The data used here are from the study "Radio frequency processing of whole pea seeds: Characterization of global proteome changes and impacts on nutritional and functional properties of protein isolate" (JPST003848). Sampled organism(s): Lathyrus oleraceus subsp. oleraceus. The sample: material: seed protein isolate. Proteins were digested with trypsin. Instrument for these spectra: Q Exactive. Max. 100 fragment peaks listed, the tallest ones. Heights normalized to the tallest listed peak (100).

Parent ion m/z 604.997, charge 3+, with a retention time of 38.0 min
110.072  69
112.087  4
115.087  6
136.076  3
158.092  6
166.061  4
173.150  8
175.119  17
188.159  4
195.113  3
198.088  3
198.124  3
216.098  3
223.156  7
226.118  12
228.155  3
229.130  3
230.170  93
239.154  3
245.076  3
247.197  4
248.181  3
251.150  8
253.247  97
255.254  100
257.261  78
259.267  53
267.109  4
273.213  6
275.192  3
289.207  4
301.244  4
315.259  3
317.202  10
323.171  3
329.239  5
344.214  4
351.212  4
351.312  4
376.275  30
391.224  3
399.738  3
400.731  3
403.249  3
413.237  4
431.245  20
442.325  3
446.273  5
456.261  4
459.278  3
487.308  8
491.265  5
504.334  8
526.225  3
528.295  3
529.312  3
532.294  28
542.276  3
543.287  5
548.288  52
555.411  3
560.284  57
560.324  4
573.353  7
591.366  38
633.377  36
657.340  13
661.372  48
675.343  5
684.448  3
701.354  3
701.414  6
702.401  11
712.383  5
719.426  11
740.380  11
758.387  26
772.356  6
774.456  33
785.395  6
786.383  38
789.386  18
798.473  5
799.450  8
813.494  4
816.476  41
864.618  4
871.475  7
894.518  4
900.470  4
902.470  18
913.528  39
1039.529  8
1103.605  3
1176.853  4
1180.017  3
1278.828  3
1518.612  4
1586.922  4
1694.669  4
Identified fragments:
m/z 110.072: imm(H)
m/z 112.087: imm(R-NH3)
m/z 158.092: y1-NH3
m/z 175.119: y1
m/z 229.130: y2-NH3
m/z 230.170: cleaved tag
m/z 289.207: a1
m/z 317.202: b1
m/z 456.261: b7++
m/z 491.265: b3
m/z 543.287: y5-NH3
m/z 548.288: b4
m/z 633.377: a5
m/z 661.372: b5
m/z 675.343: y6
m/z 740.380: y14-NH3++
m/z 772.356: y7-NH3
m/z 774.456: b6
m/z 789.386: y7
m/z 902.470: y8
m/z 1039.529: y9
Suggested sequence: (+229.16)-SSSGIIHLNDQSVAR
Certainty: 99%
Modified residues: a TMT 6/10/11-plex tag on the N-terminus; Matched intensity: 32%; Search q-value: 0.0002; Protein match: Dolichyl-diphosphooligosaccharide--protein glycosyltransferase subunit 3B (KIW84_065677, A0A9D4WG49); Organism: Pisum sativum; Measured neutral mass: 1811.969 Da; Order taken from the database: D10-A14